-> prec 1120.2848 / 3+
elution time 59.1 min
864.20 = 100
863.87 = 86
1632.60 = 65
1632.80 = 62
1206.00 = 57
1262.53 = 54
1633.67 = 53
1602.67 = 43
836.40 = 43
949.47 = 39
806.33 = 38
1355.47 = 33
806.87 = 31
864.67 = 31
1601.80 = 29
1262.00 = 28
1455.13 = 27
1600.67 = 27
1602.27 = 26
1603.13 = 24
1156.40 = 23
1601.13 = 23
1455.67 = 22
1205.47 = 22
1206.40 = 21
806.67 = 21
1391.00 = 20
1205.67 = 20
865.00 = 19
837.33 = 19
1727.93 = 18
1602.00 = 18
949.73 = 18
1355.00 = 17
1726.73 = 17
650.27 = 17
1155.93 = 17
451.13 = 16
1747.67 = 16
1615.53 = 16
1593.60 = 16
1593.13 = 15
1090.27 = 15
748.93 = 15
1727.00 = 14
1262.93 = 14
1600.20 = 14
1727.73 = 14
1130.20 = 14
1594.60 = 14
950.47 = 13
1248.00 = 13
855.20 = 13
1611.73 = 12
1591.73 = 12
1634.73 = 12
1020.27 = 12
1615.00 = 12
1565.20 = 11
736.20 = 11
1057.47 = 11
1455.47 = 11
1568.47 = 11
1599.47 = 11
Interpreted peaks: b10^2 863.87; y13 1632.60; b17^2 1206.00; b18^2 1262.53; y5 836.40; y6 949.47; b9^2 806.33; b20^2 1355.47; b22^2 1455.13; b16^2 1156.40; b21^2 1391.00; y5+i 837.33; b10 1726.73; y3 650.27; y1 451.13; y14 1747.67; b8^2 748.93; y18^2 1248.00; b9 1611.73; b13^2 1020.27; b4 736.20
Top candidate: [TMTpro]-NGFIQSLK[TMTpro]DDPSQSANVLGEAQK[TMTpro]
Confidence: 99%
Modified residues: a TMTpro tag on the N-terminus, a TMTpro tag on K8 and a TMTpro tag on K23; Calculated mass: 3357.8350 Da; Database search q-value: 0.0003; Source protein: Immunoglobulin G-binding protein A (spa, P38507); Organism: Staphylococcus aureus; Neutral mass: 3357.833 Da

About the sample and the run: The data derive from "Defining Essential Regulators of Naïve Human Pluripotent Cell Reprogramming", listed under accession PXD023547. This sample is of Homo sapiens origin. Sample conditions: material: pluripotent stem cell chromatin; extract: anti-PCGF3+5 chromatin immunoprecipitation (RIME). Digestion protease: trypsin. Peptides were fragmented with CID and the spectra were recorded on Orbitrap Fusion Lumos. The fragment scans are low resolution (about ±0.5 m/z).